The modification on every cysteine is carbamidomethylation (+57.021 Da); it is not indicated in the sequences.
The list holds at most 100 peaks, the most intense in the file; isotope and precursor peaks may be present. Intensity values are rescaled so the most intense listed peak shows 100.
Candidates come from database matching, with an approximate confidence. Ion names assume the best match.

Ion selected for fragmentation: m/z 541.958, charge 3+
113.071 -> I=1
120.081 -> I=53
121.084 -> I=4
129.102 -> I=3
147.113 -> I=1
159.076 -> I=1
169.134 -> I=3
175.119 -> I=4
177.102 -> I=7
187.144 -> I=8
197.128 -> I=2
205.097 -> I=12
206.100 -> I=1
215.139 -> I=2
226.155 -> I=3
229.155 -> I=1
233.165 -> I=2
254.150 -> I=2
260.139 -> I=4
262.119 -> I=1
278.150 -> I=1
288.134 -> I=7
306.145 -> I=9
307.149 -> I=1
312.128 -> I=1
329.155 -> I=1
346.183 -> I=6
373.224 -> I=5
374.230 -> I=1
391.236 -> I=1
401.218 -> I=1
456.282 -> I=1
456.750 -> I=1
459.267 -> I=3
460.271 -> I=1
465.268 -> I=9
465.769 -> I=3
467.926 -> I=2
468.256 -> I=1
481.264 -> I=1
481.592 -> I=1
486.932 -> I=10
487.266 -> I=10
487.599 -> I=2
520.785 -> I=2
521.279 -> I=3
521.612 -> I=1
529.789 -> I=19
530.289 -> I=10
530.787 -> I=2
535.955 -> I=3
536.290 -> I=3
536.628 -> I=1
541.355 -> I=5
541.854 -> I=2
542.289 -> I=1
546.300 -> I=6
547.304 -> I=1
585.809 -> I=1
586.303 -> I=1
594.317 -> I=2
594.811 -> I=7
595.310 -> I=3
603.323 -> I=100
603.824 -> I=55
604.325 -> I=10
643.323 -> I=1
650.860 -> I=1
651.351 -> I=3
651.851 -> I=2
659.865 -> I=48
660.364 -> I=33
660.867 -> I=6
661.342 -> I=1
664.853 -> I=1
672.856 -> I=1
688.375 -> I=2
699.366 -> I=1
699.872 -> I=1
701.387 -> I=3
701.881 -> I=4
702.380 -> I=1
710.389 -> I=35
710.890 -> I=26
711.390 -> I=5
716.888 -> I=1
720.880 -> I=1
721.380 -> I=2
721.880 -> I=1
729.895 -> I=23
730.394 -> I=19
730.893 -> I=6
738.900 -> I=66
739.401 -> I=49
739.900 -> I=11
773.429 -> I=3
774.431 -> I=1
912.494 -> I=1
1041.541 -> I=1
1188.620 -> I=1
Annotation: 175.119: y1 +R, 346.183: y3 +GN, 459.267: y4 +L, 546.300: y5 +S, 773.429: y7 +LN, 465.268: y8++ +R, 529.789: y9++ +E, 603.323: y10++ +F, 659.865: y11++ +L, 710.389: y12++ +T, 738.900: y13++ +G, 205.097: b2 +FG, 306.145: b3 +T, 329.155: y3-NH3, 912.494: y8-NH3, 456.750: y8-NH3++, 1041.541: y9-NH3, 520.785: y9-H2O++, 521.279: y9-NH3++, 1188.620: y10-NH3, 594.317: y10-H2O++, 594.811: y10-NH3++, 650.860: y11-H2O++, 651.351: y11-NH3++, 701.387: y12-H2O++, 701.881: y12-NH3++, 729.895: y13-H2O++, 288.134: b3-H2O, 401.218: b4-H2O, 177.102: a2, 278.150: a3, 535.955: prec-H2O+++, 159.076: int GT, 187.144: int TL-CO, 197.128: int TL-H2O, 215.139: int TL, 120.081: imm(F), 121.084: imm(F) isotope, 206.100: b2 isotope, 307.149: b3 isotope, 460.271: y4 isotope, 465.769: y8++ isotope, 530.289: y9++ isotope, 530.787: y9++ 2nd isotope, 536.290: prec-H2O+++ isotope, 536.628: prec-H2O+++ 2nd isotope, 547.304: y5 isotope, 595.310: y10-NH3++ isotope, 603.824: y10++ isotope, 604.325: y10++ 2nd isotope, 651.851: y11-NH3++ isotope, 660.364: y11++ isotope, 660.867: y11++ 2nd isotope, 702.380: y12-NH3++ isotope, 710.890: y12++ isotope, 711.390: y12++ 2nd isotope, 730.394: y13-H2O++ isotope, 730.893: y13-H2O++ 2nd isotope, 739.401: y13++ isotope, 739.900: y13++ 2nd isotope, 774.431: y7 isotope
Ranked matches:
1. FGTLFERLNSLGNR - almost certain
Modifications: none | Calculated mass: 1622.8529 Da | Matched intensity: 90% | Neutral mass: 1622.852 Da | Stretches of unproven order: L8-N9, G12-N13

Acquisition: Experimental condition: run type: standard. Fragmented by HCD. These are synthetic peptides, not a digest.